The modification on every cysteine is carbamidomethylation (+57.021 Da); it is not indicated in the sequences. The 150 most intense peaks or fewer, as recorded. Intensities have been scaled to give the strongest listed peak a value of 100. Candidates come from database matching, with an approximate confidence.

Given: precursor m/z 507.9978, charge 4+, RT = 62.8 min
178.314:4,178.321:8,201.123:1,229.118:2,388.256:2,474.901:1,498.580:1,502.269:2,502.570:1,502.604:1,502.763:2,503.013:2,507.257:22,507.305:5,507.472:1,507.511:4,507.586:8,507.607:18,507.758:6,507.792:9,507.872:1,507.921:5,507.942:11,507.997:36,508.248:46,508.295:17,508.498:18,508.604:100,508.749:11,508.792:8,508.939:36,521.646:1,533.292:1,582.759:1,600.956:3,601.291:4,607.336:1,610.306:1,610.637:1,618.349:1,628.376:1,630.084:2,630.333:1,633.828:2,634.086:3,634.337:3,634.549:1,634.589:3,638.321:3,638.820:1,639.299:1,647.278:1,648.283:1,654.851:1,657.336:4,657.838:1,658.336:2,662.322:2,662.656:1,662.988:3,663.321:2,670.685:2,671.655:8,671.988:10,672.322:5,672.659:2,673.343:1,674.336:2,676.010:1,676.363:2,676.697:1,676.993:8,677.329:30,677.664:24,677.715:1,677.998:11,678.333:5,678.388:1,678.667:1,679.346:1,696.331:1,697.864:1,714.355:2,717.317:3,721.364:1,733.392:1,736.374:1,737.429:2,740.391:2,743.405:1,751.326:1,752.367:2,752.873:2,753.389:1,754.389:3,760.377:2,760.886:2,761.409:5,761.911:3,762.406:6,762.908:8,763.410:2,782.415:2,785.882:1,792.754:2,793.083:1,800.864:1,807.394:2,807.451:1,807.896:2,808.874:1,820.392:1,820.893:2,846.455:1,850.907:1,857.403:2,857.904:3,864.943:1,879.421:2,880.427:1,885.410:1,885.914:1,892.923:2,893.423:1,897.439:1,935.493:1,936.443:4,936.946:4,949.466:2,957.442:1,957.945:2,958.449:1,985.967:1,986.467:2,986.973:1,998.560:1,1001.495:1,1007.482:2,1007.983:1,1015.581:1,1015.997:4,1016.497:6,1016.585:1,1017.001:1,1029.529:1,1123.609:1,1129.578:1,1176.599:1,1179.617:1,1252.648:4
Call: VEAIVAHEYFHNWSGNR
Conf.: 99%
PTMs: none; Chemical formula: C92H129N27O26; Share of listed intensity explained: 25%; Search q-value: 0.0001
Fragment annotation:
m/z 201.123: a2
m/z 229.118: b2
m/z 507.997: prec++++
m/z 508.248: prec++++ isotope
m/z 508.498: prec++++ 2nd isotope
m/z 508.749: prec++++ 3rd isotope
m/z 582.759: z9++
m/z 600.956: y15+++
m/z 601.291: y15+++ isotope
m/z 647.278: z10++
m/z 676.993: prec+++
m/z 714.355: c12++
m/z 717.317: z6
m/z 737.429: c7
m/z 751.326: z12++
m/z 800.864: z13++
m/z 807.394: c13++
m/z 807.896: c13++ isotope
m/z 808.874: y13++
m/z 850.907: c14++
m/z 857.403: z14++
m/z 857.904: z14++ isotope
m/z 879.421: c15++
m/z 892.923: z15++
m/z 893.423: z15++ isotope
m/z 936.443: c16++
m/z 936.946: c16++ isotope
m/z 957.442: z16++
m/z 957.945: z16++ isotope
m/z 958.449: z16++ 2nd isotope
m/z 1029.529: c9
m/z 1176.599: c10

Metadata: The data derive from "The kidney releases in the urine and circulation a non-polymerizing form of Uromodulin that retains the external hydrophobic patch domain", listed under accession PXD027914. Digestion: trypsin. The experiment used EThcD for fragmentation.